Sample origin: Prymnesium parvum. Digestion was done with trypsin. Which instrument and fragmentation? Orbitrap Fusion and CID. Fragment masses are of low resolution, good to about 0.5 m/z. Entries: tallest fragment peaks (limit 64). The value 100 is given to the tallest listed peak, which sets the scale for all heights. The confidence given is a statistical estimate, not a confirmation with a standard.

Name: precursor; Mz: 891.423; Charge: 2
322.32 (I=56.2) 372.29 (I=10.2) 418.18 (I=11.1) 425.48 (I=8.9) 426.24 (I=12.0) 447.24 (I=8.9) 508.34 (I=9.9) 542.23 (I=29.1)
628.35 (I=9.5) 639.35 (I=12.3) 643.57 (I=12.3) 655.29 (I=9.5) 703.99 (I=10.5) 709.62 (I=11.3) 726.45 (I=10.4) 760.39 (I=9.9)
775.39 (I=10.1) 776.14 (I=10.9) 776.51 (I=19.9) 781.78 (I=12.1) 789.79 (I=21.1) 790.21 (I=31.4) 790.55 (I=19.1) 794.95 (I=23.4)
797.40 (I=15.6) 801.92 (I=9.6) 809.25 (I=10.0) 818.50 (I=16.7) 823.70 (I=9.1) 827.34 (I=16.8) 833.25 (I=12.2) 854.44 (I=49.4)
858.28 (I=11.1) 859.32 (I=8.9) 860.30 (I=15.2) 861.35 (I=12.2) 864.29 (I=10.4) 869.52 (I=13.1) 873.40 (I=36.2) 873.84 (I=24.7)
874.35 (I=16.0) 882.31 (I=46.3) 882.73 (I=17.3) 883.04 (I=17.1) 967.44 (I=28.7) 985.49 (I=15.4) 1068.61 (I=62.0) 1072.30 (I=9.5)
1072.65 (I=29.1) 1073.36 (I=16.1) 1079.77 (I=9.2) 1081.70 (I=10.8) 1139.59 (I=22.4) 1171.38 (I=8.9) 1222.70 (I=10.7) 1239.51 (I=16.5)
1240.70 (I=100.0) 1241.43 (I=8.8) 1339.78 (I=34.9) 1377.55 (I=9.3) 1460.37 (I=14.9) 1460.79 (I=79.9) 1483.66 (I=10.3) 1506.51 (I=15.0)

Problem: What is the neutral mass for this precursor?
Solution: The m/z less the proton mass (1.00728), all multiplied by 2, is 1780.831 Da.

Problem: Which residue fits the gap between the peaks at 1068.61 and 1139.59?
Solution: They sit 70.98 apart, and that matches alanine (A) (residue mass 71.04).

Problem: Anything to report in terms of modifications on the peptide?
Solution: Nope.

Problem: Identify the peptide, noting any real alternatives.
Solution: {"ENQAVTATINTYAEEK": "secure"}

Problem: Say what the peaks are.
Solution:
m/z 639.35: y5
m/z 854.44: y7 +NT
m/z 967.44: y8 +I
m/z 1068.61: y9 +T
m/z 1139.59: y10 +A
m/z 1240.70: y11 +T
m/z 1339.78: y12 +V
m/z 372.29: b3 +ENQ
m/z 542.23: b5 +AV
m/z 643.57: b6 +T
m/z 1377.55: b13
m/z 1222.70: y11-H2O
m/z 426.24: b4-NH3
m/z 797.40: b8-H2O
m/z 882.31: precursor-H2O++

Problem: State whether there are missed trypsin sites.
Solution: It has none.

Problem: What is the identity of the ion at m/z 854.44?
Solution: You are looking at y7 at m/z 854.44, which corresponds to the last 7 residues (NTYAEEK), charge 1+.

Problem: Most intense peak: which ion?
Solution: That's y11 at m/z 1240.70, in other words the last 11 residues (TATINTYAEEK), charge 1+.

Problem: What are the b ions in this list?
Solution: b3, b5, b6 and b13.